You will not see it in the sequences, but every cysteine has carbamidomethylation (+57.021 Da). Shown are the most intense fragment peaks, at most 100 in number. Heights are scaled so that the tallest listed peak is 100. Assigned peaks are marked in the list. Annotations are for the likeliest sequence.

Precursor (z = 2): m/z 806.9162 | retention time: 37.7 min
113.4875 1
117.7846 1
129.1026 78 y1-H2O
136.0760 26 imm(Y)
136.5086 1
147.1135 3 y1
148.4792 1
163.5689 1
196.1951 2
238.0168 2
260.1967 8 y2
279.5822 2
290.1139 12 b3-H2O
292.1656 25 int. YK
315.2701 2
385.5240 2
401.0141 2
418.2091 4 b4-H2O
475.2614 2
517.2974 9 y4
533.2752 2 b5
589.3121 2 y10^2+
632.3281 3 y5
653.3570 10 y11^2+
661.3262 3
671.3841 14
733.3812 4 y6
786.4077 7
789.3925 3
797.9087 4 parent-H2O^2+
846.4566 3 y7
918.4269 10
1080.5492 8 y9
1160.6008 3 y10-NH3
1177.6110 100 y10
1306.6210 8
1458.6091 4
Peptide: GSYKPSFLTDQELK (99%)
PTMs: none
Formula: C73H113N17O24
Monoisotopic mass: 1611.8144 Da
Precursor mass error: +2.1 ppm
Protein: Aryl hydrocarbon receptor nuclear translocator (ARNT, P27540)
Organism: Homo sapiens

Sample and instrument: organism=Homo sapiens. The peptide ions were fragmented by HCD.